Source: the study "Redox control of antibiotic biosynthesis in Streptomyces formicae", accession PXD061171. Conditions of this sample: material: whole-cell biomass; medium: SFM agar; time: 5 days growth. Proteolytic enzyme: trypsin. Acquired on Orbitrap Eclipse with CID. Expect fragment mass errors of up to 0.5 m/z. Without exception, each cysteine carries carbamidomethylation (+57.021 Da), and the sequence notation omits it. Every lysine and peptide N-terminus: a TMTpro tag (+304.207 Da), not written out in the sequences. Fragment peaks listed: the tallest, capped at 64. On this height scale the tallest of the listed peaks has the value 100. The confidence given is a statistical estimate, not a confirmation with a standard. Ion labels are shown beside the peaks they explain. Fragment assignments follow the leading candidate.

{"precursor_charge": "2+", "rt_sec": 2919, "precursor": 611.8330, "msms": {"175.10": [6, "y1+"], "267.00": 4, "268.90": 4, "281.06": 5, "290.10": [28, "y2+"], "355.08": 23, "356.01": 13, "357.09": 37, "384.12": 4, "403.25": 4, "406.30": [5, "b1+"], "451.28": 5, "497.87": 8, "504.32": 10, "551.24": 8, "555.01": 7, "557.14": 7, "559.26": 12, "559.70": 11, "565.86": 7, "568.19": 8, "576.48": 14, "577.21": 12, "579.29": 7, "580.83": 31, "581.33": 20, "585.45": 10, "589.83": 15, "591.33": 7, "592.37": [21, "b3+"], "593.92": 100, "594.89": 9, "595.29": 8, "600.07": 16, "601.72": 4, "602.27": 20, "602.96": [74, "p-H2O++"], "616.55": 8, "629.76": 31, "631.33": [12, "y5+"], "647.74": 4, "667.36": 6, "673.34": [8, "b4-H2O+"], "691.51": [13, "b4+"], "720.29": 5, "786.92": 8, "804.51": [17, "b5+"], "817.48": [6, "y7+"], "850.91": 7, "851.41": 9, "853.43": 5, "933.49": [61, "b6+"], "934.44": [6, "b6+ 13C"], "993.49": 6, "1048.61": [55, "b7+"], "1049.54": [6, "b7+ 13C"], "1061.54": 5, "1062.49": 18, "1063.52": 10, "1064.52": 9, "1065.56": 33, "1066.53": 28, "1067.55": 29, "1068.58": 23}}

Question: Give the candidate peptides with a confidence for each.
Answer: {"TGEVLEDR": 0.99}

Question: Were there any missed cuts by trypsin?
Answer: The peptide contains none.

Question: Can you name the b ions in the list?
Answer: b1, b3, b4, b5, b6 and b7.